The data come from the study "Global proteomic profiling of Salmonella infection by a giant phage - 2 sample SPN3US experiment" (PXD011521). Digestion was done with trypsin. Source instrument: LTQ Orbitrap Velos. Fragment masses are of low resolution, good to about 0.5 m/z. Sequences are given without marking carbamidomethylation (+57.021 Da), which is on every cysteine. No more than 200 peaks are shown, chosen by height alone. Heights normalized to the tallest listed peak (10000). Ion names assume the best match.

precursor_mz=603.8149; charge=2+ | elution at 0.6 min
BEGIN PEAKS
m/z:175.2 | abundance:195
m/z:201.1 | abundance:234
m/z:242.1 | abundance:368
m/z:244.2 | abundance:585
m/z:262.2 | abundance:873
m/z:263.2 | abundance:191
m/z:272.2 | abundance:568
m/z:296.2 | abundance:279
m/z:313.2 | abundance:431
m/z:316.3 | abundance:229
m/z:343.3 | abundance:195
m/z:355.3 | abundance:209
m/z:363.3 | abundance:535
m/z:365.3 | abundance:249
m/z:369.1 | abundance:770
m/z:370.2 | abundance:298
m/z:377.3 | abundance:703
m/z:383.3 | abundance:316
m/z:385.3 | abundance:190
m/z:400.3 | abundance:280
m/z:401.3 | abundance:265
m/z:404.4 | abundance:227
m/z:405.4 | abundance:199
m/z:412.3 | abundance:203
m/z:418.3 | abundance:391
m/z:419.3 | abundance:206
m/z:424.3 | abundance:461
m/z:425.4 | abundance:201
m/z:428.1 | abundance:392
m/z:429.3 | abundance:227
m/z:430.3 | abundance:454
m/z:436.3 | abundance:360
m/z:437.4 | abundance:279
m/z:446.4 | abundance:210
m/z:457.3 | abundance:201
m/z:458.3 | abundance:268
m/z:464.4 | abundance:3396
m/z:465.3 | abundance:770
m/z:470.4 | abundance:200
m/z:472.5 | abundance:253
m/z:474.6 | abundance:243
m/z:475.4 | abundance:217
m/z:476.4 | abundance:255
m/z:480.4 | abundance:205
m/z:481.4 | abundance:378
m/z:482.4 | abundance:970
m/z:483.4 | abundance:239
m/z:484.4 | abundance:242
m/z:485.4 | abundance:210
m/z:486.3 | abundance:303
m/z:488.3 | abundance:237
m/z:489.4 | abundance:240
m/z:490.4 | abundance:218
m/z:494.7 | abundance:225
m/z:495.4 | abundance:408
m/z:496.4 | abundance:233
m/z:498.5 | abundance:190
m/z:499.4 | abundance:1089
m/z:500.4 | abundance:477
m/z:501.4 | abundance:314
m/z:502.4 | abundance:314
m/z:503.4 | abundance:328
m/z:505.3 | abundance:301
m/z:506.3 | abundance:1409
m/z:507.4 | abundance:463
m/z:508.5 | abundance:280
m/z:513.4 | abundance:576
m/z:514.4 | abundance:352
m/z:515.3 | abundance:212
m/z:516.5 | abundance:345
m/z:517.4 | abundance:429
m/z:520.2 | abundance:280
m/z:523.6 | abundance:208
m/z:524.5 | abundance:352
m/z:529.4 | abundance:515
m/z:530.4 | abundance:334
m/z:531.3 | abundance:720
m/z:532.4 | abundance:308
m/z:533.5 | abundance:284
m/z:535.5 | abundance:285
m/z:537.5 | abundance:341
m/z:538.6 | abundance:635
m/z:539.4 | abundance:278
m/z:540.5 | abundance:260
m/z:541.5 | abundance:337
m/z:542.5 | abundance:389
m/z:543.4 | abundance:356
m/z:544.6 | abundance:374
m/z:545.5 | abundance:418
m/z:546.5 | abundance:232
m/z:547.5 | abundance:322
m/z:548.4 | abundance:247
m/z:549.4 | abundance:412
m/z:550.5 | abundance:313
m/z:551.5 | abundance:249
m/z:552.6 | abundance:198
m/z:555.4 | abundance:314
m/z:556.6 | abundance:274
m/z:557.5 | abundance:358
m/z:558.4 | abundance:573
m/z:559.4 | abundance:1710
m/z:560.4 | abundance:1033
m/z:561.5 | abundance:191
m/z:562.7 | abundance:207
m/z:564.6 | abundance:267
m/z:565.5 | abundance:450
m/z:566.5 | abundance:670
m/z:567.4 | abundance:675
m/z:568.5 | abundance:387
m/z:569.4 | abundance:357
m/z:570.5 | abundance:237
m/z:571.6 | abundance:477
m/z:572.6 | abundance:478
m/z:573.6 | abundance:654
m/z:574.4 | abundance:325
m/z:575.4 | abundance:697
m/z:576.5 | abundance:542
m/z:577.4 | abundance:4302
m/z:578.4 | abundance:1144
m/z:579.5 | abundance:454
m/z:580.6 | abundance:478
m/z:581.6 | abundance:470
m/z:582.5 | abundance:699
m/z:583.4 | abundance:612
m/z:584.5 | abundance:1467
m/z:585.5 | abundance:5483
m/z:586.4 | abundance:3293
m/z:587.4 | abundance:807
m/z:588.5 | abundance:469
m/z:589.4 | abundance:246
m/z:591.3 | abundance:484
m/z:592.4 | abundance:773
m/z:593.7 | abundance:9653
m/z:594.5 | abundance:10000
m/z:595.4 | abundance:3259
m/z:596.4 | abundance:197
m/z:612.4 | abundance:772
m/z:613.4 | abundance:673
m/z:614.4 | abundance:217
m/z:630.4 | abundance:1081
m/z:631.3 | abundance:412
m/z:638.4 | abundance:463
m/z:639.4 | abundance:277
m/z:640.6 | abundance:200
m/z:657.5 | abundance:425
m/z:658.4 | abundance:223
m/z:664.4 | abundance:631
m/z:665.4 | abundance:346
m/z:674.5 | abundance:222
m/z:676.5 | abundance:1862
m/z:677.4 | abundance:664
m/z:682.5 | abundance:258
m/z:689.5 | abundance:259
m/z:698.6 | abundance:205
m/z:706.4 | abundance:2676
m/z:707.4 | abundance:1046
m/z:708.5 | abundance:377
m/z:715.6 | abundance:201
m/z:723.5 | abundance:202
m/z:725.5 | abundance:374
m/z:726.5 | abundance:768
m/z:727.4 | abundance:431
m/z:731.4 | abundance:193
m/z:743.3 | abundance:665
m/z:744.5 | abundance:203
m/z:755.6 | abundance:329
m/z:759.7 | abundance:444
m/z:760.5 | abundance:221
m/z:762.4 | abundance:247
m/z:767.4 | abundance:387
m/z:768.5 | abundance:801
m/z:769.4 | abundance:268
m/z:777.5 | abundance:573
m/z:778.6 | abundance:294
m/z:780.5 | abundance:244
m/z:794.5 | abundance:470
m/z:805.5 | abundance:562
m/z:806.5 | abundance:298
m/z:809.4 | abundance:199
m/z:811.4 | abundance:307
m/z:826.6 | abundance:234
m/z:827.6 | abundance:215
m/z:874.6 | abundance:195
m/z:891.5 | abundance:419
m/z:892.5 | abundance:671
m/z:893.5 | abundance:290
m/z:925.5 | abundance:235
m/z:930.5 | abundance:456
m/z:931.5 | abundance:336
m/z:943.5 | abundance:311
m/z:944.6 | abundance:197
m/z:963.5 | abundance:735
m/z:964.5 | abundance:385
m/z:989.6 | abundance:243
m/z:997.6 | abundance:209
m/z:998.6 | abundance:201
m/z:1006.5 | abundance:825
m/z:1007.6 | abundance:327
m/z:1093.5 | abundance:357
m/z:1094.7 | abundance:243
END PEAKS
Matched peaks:
175.2 y1 +R
262.2 y2 +S
363.3 y3 +T
464.4 y4 +T
577.4 y5 +I
676.5 y6 +V
777.5 y7 +T
891.5 y8 +N
1006.5 y9 +D
201.1 b2 +IS
316.3 b3 +D
430.3 b4 +N
531.3 b5 +T
630.4 b6 +V
559.4 y5-H2O
412.3 b4-H2O
612.4 b6-H2O
594.5 prec-H2O++
465.3 y4 iso1
532.4 b5 iso1
578.4 y5 iso1
631.3 b6 iso1
677.4 y6 iso1
778.6 y7 iso1
1007.6 y9 iso1
Top hit: ISDNTVITTSR (prob. 0.99)
Modified residues: none | Molecular formula: C49H87N15O20 | Calculated monoisotopic mass: 1205.6252 Da | Explained intensity: 27% | Backbone bonds with an ion: 9 of 10 | Observed mass: 1205.615 Da